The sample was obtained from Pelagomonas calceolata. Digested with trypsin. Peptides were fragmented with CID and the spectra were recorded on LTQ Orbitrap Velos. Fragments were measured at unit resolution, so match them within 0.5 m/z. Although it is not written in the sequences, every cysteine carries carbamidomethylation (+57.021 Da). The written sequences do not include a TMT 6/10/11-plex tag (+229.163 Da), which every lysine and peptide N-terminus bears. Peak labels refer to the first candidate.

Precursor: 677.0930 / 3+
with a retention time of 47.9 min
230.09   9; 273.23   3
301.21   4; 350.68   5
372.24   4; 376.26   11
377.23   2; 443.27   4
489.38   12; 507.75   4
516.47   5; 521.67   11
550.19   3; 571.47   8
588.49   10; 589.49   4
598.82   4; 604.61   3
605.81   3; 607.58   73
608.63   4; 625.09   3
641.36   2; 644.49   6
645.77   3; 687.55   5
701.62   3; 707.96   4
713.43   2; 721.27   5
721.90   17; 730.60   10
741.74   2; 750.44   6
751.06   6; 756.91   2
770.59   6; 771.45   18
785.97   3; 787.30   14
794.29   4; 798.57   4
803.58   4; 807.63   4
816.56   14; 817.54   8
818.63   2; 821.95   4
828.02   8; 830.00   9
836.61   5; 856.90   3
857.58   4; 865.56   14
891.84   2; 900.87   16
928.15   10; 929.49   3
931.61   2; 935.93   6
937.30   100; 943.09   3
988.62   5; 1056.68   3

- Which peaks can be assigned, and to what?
  376.26,y1
489.38,y2
588.49,y3
687.55,y4
816.56,y5
931.61,y6
988.62,y7
830.00,y11(2+)
301.21,b1
372.24,b2
443.27,b3
521.67,b6(2+)
607.58,b8(2+)
721.90,b10(2+)
771.45,b11(2+)
798.57,y5-H2O
273.23,a1
571.47,b4 or y3-NH3
377.23,y1 13C
589.49,y3 13C
817.54,y5 13C

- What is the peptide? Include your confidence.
  * AAAQLKGDEVVIK | almost certain

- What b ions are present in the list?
  b1, b2, b3, b6, b8, b10 and b11.